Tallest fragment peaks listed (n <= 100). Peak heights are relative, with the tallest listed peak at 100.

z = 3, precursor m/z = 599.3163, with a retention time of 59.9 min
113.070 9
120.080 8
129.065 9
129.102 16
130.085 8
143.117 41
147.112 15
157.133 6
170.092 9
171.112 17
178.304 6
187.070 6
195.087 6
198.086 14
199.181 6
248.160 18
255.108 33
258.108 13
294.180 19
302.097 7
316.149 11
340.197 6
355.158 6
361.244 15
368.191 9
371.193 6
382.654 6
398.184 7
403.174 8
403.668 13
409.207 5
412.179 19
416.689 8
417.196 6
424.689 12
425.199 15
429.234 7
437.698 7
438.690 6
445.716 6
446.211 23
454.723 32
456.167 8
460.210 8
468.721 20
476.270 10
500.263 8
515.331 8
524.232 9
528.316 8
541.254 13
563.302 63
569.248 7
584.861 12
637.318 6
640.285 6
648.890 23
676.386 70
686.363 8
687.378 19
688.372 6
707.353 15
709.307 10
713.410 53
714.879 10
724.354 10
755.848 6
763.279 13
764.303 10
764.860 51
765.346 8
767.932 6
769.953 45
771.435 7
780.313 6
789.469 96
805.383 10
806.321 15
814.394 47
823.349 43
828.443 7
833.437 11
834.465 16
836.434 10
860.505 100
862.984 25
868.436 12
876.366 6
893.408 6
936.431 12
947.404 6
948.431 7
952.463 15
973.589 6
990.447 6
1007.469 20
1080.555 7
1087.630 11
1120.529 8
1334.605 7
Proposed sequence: (+26.02)-NGGLGHM(+15.99)NIALLSDLTK
Reliability: 0.65
Next best: (+26.02)-NGGLGH(+15.99)MNIALLSDLTK (prob. 0.05); something unlisted (prob. 0.30)
These differ only in where the modification sits.
Ion assignments (best match): a1 at 113.070, y1-H2O at 129.102, y1-NH3 at 130.085, int(GL-CO) at 143.117, y1 at 147.112, a2 at 170.092, int(GL) at 171.112, int(GH) at 195.087, b2 at 198.086, y2 at 248.160, b3 at 255.108, int(LSD) at 316.149, a4 at 340.197, b7^2 at 355.158, y3 at 361.244, b4 at 368.191, b8-H2O^2 at 403.174, b8-NH3^2 at 403.668, b8^2 at 412.179, int(SDLT) at 417.196, int(LLSD) at 429.234, int(GHM(+15.99)N) at 456.167, b9-NH3^2 at 460.210, b9^2 at 468.721, y4 at 476.270, y5 at 563.302, y6 at 676.386, y12^2 at 686.363, b7 at 709.307, y13^2 at 714.879, y7 at 789.469, b8-NH3 at 806.321, b8 at 823.349, y16^2 at 828.443, y8 at 860.505, b9 at 936.431, y9 at 973.589, b10-NH3 at 990.447, b10 at 1007.469, y10 at 1087.630

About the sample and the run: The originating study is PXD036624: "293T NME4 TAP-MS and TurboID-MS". This sample is of Homo sapiens origin. Sample conditions: strain: HEK293T; material: cells; treatment: bait: NME4. Protein cleavage by trypsin. Recorded with HCD fragmentation (instrument: Q Exactive HF).